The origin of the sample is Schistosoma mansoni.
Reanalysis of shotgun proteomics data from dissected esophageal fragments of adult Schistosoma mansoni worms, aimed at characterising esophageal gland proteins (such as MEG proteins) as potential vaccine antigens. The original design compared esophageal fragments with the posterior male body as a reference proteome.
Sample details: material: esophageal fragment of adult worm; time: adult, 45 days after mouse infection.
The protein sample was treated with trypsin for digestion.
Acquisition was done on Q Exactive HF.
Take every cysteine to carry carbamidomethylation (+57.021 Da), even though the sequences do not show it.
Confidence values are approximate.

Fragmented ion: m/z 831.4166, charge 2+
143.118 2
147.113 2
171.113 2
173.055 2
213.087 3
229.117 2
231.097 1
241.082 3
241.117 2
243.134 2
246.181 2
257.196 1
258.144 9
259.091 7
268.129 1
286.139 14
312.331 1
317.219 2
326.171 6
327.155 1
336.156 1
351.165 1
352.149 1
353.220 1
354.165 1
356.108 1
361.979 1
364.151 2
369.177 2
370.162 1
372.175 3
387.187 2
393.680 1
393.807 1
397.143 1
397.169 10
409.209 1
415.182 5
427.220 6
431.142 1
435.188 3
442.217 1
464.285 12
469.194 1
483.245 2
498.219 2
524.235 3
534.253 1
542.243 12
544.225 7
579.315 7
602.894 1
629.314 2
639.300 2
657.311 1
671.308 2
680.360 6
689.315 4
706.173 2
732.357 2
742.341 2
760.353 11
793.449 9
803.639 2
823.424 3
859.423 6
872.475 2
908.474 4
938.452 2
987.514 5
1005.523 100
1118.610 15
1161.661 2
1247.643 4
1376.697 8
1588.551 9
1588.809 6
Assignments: y1 (147.113), y2 (246.181), y3 (317.219), y4 (464.285), y5 (579.315), y6 (680.360), y7 (793.449), y8 (908.474), y9 (1005.523), y10 (1118.610), y11 (1247.643), y12 (1376.697), b2 (173.055), b3 (286.139), b4 (415.182), b5 (544.225), b6 (657.311), y9-H2O (987.514), b3-H2O (268.129), b4-H2O (397.169), b6-H2O (639.300), a3 (258.144), a4 (387.187), a6 (629.314), internal GI-CO (143.118), internal GI (171.113), internal PD (213.087), internal DL (229.117), internal EE-CO (231.097), internal EE-H2O (241.082), internal IE (243.134), internal EE (259.091), internal LPD (326.171), internal IEE-H2O (354.165), internal TDF (364.151), internal IEE (372.175), internal PDLT (427.220), internal TDFA (435.188), internal PDLTD (542.243), internal PDLTDF (689.315)
Rank 1: DGIEELPDLTDFAVK
Assignment confidence: 0.99
Modified residues: none | Monoisotopic mass: 1660.8196 Da | Error: -0.6 ppm | Explained intensity: 77% | From protein: Proteasome subunit beta (A0A3Q0KHT5) | Location: 178-192